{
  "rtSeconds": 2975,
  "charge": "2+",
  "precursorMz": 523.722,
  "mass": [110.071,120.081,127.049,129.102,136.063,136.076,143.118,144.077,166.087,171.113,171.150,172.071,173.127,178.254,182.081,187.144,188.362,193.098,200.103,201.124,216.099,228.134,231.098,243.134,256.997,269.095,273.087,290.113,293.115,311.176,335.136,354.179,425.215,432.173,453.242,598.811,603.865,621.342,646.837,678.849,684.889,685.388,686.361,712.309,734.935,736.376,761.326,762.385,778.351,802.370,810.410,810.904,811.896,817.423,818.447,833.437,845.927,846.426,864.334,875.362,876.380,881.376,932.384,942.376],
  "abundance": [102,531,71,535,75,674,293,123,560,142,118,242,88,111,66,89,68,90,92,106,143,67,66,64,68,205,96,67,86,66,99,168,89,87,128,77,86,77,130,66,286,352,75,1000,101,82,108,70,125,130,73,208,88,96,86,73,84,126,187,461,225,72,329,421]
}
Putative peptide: NGYGRTECF [0.99]
Mods: none; Chemical formula: C44H63N13O15S; Monoisotopic mass: 1045.4287 Da; Share of listed intensity explained: 44%; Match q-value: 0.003; From protein: Chromodomain-helicase-DNA-binding protein 9 (CHD9, Q3L8U1); Precursor neutral mass: 1045.429 Da; Residues the ladder does not order: G4-E7
Marked peaks:
120.08 imm F
136.08 imm Y
144.08 a2
166.09 y1
172.07 b2
231.10 int. TE
269.10 y2
335.14 b3
432.17 b8-H2O²⁺
712.31 y6
761.33 b7-NH3
778.35 b7
864.33 b8-NH3
875.36 y7
932.38 y8

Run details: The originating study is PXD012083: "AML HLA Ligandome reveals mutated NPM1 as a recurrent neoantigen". The sample was sourced from Homo sapiens. Sample conditions: clinical group: acute myeloid leukemia; extract: HLA-bound peptides (immunoprecipitation). Take into account that no protease digestion was applied to these peptides. The method of fragmentation was HCD.